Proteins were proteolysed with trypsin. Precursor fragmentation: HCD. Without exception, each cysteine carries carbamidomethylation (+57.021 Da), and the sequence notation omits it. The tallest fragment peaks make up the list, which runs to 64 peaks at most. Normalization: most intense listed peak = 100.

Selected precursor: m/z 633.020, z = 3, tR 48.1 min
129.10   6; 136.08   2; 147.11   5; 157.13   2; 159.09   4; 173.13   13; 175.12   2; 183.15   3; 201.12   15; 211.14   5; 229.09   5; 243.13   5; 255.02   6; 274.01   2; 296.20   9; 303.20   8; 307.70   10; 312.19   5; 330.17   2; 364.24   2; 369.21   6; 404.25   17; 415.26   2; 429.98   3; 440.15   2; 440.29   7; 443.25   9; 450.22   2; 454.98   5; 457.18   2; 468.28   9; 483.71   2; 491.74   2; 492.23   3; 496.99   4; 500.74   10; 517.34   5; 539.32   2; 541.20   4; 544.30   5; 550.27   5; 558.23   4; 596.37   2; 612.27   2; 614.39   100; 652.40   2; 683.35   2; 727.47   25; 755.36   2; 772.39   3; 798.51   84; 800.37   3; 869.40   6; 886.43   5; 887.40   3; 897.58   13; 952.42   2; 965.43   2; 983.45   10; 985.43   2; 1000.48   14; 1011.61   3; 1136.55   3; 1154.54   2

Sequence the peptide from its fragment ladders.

The neutral mass calculated from the precursor m/z 633.020 and charge 3+ is 1896.038 Da.

y series, C-terminal residue first, counted from water plus a proton (19.018):
y1 147.11: +128.09 = K
y? 303.20: +156.09 = maybe R, or G + V; order not shown
y? 404.25: +101.05 = T
y? 517.34: +113.09 = L/I
y? 614.39: +97.05 = P
y? 727.47: +113.08 = L/I
y? 798.51: +71.04 = A
y? 897.58: +99.07 = V
y? 1011.61: +114.03 = N
Final y -> MH+: 885.44 = a stretch of undetermined residues

From the N-terminus, the b series, with one proton (1.007) as its origin:
b2 201.12: +200.11 = maybe L/I + S, or T + V; order not shown
b4 443.25: +242.13 = maybe E + L/I, or K + N; order not shown
b5 544.30: +101.05 = T
b7 772.39: +228.09 = maybe M + P, or N + N; order not shown
b8 886.43: +114.04 = N
b9 1000.48: +114.05 = N

Result: (200.11 Da)(242.13 Da)T(228.09 Da)NNVALPLT(156.09 Da)K, incomplete where a mass is shown. L stands for leucine or isoleucine, which have the same mass.

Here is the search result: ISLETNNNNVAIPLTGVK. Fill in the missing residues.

IS weighs 200.116, for the gap of 200.11.
LE weighs 242.127, for the gap of 242.13.
NN weighs 228.086, for the gap of 228.09.
GV weighs 156.090, for the gap of 156.09.
The whole peptide comes to 1896.032 Da, against 1896.038 measured.

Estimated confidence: 99%
Peaks accounted for: y(1)-H2O at 129.10, y(1) at 147.11, a(2) at 173.13, int IP-CO at 183.15, b(2) at 201.12, int IP at 211.14, int NN at 229.09, int LE at 243.13, b(3)-H2O at 296.20, y(3) at 303.20, y(6)++ at 307.70, int PLT at 312.19, int SLE at 330.17, y(7)++ at 364.24, int PLTG at 369.21, y(4) at 404.25, a(4) at 415.26, y(9)-H2O++ at 440.29, b(4) at 443.25, int NNNN at 457.18, int PLTGV at 468.28, y(5) at 517.34, b(5) at 544.30, y(6)-H2O at 596.37, y(6) at 614.39, y(7) at 727.47, b(7)-NH3 at 755.36, b(7) at 772.39, y(8) at 798.51, b(8)-NH3 at 869.40, b(8) at 886.43, y(9) at 897.58, b(9)-NH3 at 983.45, b(9) at 1000.48, y(10) at 1011.61